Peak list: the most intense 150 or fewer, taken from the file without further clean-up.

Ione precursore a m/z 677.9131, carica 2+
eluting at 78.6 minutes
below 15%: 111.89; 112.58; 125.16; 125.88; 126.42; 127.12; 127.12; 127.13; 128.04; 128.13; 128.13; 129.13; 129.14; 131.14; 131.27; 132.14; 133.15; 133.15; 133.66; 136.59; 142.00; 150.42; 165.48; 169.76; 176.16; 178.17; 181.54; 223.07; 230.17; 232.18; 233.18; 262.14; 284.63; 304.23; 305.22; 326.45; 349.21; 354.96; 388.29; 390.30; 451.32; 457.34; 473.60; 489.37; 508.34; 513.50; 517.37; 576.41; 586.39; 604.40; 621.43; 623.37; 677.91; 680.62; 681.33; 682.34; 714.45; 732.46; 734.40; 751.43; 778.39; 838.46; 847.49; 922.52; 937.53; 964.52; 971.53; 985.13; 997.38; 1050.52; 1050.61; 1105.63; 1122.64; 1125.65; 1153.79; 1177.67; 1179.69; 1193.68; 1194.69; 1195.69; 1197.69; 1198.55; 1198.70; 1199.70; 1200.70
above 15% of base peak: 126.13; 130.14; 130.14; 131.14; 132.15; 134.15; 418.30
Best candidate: [+304.2071]-LVSQDGK[+304.2071] - 99%
Formula: C47[13C]14H105N11[15N]4O18
Calculated monoisotopic mass: 1353.8113 Da
Precursor error: +0.2 ppm
Share of listed intensity explained: 86%
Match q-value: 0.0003
Neutral mass: 1353.812 Da
Order taken from the database: none
Ions assigned: 126.13 reporter, 127.12 reporter, 127.12 reporter, 127.13 reporter, 128.13 reporter, 128.13 reporter, 129.13 reporter, 129.14 reporter, 130.14 reporter, 130.14 reporter, 131.14 reporter, 131.14 reporter, 132.14 reporter, 132.15 reporter, 133.15 reporter, 133.15 reporter, 134.15 reporter, 305.22 intact tag, 390.30 a1+, 418.30 b1+, 451.32 y1+, 489.37 a2+, 508.34 y2+, 517.37 b2+, 576.41 a3+, 586.39 b3-H2O+, 604.40 b3+, 623.37 y3+, 677.91 precursor++, 714.45 b4-H2O+, 732.46 b4+, 734.40 y4-NH3+, 751.43 y4+, 838.46 y5+, 847.49 b5+, 937.53 y6+

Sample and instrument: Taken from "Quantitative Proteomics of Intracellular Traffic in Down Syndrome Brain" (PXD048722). Sample source (organism): Mus musculus. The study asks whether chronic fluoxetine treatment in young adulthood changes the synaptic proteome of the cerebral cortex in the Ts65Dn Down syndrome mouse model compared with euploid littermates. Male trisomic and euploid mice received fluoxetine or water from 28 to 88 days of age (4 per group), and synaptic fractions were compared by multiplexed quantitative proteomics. Proteins were cut into peptides with trypsin. The mass spectrometer used for acquisition was Orbitrap Fusion.